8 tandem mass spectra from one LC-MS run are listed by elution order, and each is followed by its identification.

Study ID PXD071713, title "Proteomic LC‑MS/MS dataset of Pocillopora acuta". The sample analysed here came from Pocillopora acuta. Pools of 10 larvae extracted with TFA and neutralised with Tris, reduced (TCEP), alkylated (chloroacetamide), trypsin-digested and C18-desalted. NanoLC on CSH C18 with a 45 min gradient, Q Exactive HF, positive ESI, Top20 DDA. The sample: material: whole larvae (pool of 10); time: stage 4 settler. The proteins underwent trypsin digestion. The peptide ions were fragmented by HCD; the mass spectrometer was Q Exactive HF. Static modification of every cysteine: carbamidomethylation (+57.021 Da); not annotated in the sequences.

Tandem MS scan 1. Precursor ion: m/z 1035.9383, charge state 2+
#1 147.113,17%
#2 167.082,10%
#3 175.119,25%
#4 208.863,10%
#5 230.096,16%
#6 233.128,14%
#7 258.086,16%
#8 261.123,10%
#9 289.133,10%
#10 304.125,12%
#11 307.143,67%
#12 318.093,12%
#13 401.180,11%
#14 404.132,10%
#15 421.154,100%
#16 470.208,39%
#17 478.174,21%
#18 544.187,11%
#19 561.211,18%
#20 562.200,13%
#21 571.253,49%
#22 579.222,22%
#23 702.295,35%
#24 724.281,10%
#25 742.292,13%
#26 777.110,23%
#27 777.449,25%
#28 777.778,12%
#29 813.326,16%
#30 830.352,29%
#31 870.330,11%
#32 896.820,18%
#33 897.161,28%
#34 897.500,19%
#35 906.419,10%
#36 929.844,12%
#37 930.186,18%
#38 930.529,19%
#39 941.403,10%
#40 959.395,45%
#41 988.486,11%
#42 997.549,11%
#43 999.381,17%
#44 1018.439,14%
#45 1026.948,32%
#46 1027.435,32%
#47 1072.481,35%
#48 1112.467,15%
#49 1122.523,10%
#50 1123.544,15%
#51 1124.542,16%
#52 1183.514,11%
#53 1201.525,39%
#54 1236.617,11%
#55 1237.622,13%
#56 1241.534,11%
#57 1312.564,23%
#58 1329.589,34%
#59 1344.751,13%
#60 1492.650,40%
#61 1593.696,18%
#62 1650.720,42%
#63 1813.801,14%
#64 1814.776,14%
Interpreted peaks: y1 +K = 147.113, y2 +C = 307.143, y3 +Y = 470.208, y4 +T = 571.253, y5 +M = 702.295, y6 +Q = 830.352, y7 +E = 959.395, y8 +I = 1072.481, y9 +E = 1201.525, y10 +Q = 1329.589, y11 +Y = 1492.650, y12 +T = 1593.696, y13 +G = 1650.720, y14 +Y = 1813.801, b2 +CP = 258.086, b3 +Y = 421.154, b4 +G = 478.174, b5 +T = 579.222, b6 +Y = 742.292, b8 +QE = 999.381, b9 +I = 1112.467, b10 +E = 1241.534, y2-H2O = 289.133, y6-NH3 = 813.326, y9-H2O = 1183.514, y10-NH3 = 1312.564, b5-H2O = 561.211, b6-H2O = 724.281, a2 = 230.096, precursor-NH3²⁺ = 1027.435, int PY-CO = 233.128, int PY = 261.123
Likeliest peptide: CPYGTYQEIEQMTYCK
Estimated confidence: 0.99
Molecular formula: C89H131N21O30S3
Error: +4.2 ppm
Explained intensity: 65%
Order not fixed by the main ion series: C1-P2

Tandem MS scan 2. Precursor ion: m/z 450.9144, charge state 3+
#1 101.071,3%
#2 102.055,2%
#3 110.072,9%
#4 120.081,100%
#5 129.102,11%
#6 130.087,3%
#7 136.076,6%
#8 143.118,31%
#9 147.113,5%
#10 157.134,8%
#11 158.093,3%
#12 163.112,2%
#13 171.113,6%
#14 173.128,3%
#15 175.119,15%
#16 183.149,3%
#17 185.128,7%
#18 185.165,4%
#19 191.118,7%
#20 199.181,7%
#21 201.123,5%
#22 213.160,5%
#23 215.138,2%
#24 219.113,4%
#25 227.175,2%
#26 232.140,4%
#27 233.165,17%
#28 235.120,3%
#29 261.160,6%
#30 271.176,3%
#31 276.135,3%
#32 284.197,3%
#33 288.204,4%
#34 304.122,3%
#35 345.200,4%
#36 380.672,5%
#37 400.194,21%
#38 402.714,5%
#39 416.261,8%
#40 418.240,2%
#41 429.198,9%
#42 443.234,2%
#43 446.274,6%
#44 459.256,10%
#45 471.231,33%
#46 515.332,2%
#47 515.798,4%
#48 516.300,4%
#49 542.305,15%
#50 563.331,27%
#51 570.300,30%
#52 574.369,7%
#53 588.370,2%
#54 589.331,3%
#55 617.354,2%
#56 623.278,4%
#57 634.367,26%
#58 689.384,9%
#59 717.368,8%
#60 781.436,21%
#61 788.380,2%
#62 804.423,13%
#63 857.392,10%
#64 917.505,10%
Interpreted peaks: y1 +R = 175.119, y2 +L = 288.204, y3 +Q = 416.261, y4 +F = 563.331, y5 +A = 634.367, y6 +F = 781.436, b4 = 400.194, b5 +A = 471.231, b6 +V = 570.300, b7 +F = 717.368, y1-NH3 = 158.093, y2-NH3 = 271.176, a5 = 443.234, a6 = 542.305, int AV-CO = 143.118, int AV = 171.113, int FA-CO = 191.118, int FA = 219.113, int FQ = 276.135, imm. Q = 101.071, imm. F = 120.081
Likeliest peptide: RGADAVFAFQLR
Estimated confidence: 0.99
Molecular formula: C61H95N19O16
Error: +0.7 ppm
Explained intensity: 61%
Order not fixed by the main ion series: R1-D4

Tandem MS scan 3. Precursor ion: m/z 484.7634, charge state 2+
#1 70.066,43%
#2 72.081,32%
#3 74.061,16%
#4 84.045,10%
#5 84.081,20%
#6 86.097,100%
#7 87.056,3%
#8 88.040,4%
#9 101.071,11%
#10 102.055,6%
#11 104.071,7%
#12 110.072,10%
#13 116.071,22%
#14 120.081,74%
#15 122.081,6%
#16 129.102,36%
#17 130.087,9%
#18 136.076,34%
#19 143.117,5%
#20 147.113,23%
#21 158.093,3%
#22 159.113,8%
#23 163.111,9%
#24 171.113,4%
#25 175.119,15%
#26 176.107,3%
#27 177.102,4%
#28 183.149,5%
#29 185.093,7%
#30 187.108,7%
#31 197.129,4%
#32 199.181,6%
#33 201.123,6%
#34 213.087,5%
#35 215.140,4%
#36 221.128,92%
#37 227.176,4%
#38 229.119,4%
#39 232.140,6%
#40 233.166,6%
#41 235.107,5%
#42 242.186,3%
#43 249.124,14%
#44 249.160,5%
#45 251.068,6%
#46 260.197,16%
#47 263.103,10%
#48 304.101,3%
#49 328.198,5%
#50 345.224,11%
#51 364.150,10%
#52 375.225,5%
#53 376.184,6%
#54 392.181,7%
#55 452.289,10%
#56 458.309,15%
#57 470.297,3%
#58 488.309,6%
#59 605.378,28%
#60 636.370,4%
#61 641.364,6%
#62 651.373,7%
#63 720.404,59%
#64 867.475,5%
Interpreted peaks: y1 +R = 175.119, y2 +G = 232.140, y3 +L = 345.224, y4 +I = 458.309, y5 +F = 605.378, y6 +D = 720.404, y7 +F = 867.475, b2 +TF = 249.124, b3 +D = 364.150, y1-NH3 = 158.093, y3-NH3 = 328.198, a1 = 74.061, a2 = 221.128, int LG-CO = 143.117, int LG = 171.113, int IL-CO = 199.181, int IL = 227.176, int FD-CO = 235.107, int FD = 263.103, int DFI = 376.184, imm. L/I = 86.097, imm. D = 88.040, imm. F = 120.081
Likeliest peptide: TFDFILGR
Estimated confidence: 0.99
Molecular formula: C46H69N11O12
Error: -0.5 ppm
Explained intensity: 54%
Order not fixed by the main ion series: none

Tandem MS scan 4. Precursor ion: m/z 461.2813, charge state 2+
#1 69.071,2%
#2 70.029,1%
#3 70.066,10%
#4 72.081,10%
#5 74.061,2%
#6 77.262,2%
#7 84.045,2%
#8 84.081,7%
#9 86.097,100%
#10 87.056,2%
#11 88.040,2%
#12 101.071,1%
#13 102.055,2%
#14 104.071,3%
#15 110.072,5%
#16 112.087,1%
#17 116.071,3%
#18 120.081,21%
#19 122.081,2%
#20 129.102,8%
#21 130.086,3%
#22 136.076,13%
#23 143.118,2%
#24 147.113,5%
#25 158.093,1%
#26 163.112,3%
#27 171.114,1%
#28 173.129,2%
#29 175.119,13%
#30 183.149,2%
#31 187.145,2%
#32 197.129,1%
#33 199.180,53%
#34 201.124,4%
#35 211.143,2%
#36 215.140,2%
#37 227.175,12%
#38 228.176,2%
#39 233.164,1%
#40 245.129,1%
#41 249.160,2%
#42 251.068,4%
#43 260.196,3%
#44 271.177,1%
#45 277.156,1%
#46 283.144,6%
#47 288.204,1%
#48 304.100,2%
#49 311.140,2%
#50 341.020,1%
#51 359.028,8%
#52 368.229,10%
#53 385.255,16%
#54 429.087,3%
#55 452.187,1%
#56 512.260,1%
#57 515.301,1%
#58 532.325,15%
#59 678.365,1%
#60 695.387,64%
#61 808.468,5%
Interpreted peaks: y1 +R = 175.119, y2 +L = 288.204, y3 +P = 385.255, y4 +F = 532.325, y5 +Y = 695.387, y6 +I = 808.468, b2 +LI = 227.175, y1-NH3 = 158.093, y2-NH3 = 271.177, y3-NH3 = 368.229, y4-NH3 = 515.301, y5-NH3 = 678.365, a2 = 199.180, int PL-CO = 183.149, int PL = 211.143, int FP = 245.129, int IY-CO = 249.160, int IY = 277.156, int YF-CO = 283.144, int YF = 311.140, imm. P = 70.066, imm. L/I = 86.097, imm. R-NH3 = 112.087, imm. F = 120.081, imm. Y = 136.076
Likeliest peptide: LIYFPLR
Estimated confidence: 0.99
Molecular formula: C47H72N10O9
Error: -0.4 ppm
Explained intensity: 77%
Order not fixed by the main ion series: none

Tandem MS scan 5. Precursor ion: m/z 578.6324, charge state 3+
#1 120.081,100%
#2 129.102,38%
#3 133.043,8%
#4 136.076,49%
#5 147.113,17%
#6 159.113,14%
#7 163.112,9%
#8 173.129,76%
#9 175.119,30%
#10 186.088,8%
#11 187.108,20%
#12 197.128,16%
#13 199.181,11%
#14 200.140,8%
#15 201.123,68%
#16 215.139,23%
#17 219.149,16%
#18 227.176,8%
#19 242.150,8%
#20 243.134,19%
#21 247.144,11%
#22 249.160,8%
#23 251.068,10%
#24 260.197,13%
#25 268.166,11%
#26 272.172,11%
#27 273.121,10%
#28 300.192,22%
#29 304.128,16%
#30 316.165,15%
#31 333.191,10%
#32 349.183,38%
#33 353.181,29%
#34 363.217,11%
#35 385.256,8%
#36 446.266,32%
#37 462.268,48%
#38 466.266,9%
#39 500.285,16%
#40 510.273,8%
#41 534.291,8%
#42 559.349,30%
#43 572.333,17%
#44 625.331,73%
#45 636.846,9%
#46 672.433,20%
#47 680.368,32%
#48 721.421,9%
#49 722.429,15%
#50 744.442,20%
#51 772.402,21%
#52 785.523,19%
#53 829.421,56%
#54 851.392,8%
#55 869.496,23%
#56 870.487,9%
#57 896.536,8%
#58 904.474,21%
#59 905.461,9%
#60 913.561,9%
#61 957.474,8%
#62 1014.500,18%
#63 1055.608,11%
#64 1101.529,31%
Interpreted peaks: y1 +R = 175.119, y3 +SS = 349.183, y4 +L = 462.268, y5 +Y = 625.331, y6 +F = 772.402, y7 +G = 829.421, y8 +Q = 957.474, y9 +G = 1014.500, y10 +S = 1101.529, b2 +SL = 201.123, b3 +V = 300.192, b5 +FS = 534.291, a2 = 173.129, int SV-CO = 159.113, int GQ = 186.088, int SV = 187.108, int VF-CO = 219.149, int VF = 247.144, int SGQ = 273.121, imm. F = 120.081, imm. Y = 136.076
Likeliest peptide: SLVFSVSGQGFYLSSR
Estimated confidence: 0.99
Molecular formula: C79H120N20O24
Error: -1.8 ppm
Explained intensity: 53%
Order not fixed by the main ion series: S1-L2, F4-S5

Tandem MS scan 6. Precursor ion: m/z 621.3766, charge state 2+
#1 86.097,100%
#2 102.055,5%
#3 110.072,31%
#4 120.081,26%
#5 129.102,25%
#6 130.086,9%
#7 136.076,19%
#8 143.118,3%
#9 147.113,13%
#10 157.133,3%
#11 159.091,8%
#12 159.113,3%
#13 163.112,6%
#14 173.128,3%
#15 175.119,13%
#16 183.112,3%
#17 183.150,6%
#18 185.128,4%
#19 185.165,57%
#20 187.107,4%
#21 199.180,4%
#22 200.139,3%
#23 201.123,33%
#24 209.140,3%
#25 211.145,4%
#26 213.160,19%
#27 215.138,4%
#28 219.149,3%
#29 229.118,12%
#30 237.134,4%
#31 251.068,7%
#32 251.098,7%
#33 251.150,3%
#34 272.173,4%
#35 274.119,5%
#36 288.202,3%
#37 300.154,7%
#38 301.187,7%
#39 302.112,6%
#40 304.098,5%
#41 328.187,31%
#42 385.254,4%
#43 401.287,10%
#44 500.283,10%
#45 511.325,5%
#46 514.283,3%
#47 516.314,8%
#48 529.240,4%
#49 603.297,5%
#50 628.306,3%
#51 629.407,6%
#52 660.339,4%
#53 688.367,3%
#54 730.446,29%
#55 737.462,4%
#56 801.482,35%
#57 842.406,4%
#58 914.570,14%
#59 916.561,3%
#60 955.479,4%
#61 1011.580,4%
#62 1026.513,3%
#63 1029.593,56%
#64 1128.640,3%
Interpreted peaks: y1 +R = 175.119, y2 +L = 288.202, y3 +I = 401.287, y4 +D = 516.314, y6 +TI = 730.446, y7 +A = 801.482, y8 +L = 914.570, y9 +D = 1029.593, b2 +LV = 213.160, b3 +D = 328.187, y9-H2O = 1011.580, a2 = 185.165, int LA-CO = 157.133, int LA = 185.128, int DL-CO = 201.123, int TI = 215.138, int DL = 229.118, int DLA = 300.154, imm. L/I = 86.097
Likeliest peptide: LVDLATIDILR
Estimated confidence: 0.99
Molecular formula: C56H100N14O17
Error: -0.4 ppm
Explained intensity: 60%
Order not fixed by the main ion series: L1-V2, T6-I7

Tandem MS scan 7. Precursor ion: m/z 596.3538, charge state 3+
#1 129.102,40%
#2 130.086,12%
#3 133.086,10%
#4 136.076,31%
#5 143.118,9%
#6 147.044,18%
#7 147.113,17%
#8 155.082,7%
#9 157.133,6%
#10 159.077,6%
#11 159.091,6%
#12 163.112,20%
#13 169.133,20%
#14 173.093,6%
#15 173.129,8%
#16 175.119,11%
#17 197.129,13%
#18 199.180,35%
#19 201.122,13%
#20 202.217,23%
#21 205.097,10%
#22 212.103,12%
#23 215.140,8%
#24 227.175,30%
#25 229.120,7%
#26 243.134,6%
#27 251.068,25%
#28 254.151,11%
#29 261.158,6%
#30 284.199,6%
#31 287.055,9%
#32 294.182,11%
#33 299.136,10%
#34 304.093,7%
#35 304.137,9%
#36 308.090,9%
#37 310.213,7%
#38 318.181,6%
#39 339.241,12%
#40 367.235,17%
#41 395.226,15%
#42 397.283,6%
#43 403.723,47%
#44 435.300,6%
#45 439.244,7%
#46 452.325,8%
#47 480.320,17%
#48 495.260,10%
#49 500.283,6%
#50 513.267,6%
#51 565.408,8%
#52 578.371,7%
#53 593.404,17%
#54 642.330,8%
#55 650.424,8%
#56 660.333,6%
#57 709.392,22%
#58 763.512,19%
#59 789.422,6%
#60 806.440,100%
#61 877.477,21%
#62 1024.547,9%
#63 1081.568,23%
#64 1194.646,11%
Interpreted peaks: y1 +K = 147.113, y2 +F = 294.182, y3 +T = 395.226, y6 +NSL = 709.392, y7 +P = 806.440, y7²⁺ = 403.723, y8 +A = 877.477, y8²⁺ = 439.244, y9 +F = 1024.547, y10 +G = 1081.568, y11 +L = 1194.646, b2 +LL = 227.175, b4 +LG = 397.283, b6 +PV = 593.404, b8 +LG = 763.512, y1-H2O = 129.102, y1-NH3 = 130.086, y7-NH3 = 789.422, a2 = 199.180, a6 = 565.408, int GP = 155.082, int PV-CO = 169.133, int SL-CO = 173.129, int PV = 197.129, int SL = 201.122, int GF = 205.097, int PN = 212.103, int LT = 215.140, int GPV = 254.151, int LLG = 284.199, int PNS = 299.136, int PVL = 310.213, int LGF = 318.181, int LGPV = 367.235, int PNSLT = 513.267, int PNSLTF = 660.333
Likeliest peptide: LLLGPVLGFAPNSLTFK
Estimated confidence: 0.99
Molecular formula: C87H139N19O21
Error: +0.2 ppm
Explained intensity: 67%
Order not fixed by the main ion series: L3-G4, P5-V6, N12-L14

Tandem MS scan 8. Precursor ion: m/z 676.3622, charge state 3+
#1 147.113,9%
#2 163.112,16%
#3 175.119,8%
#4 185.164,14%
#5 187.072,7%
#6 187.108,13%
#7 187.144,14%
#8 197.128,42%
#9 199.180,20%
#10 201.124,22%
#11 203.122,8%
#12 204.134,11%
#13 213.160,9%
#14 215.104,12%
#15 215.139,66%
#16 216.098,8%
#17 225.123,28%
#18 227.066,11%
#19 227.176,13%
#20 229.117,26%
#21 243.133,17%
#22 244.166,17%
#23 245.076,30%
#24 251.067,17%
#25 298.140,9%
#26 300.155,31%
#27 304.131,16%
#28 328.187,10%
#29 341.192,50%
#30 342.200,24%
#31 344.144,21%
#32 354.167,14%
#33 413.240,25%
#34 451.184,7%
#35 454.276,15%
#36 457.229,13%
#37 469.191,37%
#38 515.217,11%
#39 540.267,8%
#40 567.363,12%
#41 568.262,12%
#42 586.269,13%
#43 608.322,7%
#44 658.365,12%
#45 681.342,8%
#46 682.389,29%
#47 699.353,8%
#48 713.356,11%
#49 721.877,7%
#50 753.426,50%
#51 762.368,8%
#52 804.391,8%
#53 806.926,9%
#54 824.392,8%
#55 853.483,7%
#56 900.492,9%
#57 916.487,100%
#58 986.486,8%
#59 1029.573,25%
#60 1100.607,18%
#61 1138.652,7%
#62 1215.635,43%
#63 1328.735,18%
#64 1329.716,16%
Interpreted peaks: y1 +K = 147.113, y2 +G = 204.134, y3 +H = 341.192, y4 +I = 454.276, y5 +I = 567.363, y6 +D = 682.389, y7 +A = 753.426, y8 +Y = 916.487, y9 +I = 1029.573, y10 +A = 1100.607, y11 +D = 1215.635, y11²⁺ = 608.322, y12 +I = 1328.735, b2 +EL = 243.133, b5 +EDV = 586.269, b6 +I = 699.353, y2-NH3 = 187.108, b2-H2O = 225.123, b3-H2O = 354.167, b4-H2O = 469.191, b5-H2O = 568.262, b6-H2O = 681.342, a2 = 215.139, int VI-CO = 185.164, int DA = 187.072, int II-CO = 199.180, int ID-CO = 201.124, int VI = 213.160, int DV = 215.104, int ED-H2O = 227.066, int II = 227.176, int ID = 229.117, int ED = 245.076, int IDA = 300.155, int DVI = 328.187, int IID = 342.200, int EDV = 344.144, int IIDA = 413.240, int LEDV = 457.229
Likeliest peptide: ELEDVIIDAIYADIIHGK
Estimated confidence: 0.99
Molecular formula: C92H147N21O30
Error: +1.2 ppm
Explained intensity: 75%
Order not fixed by the main ion series: E1-L2, E3-V5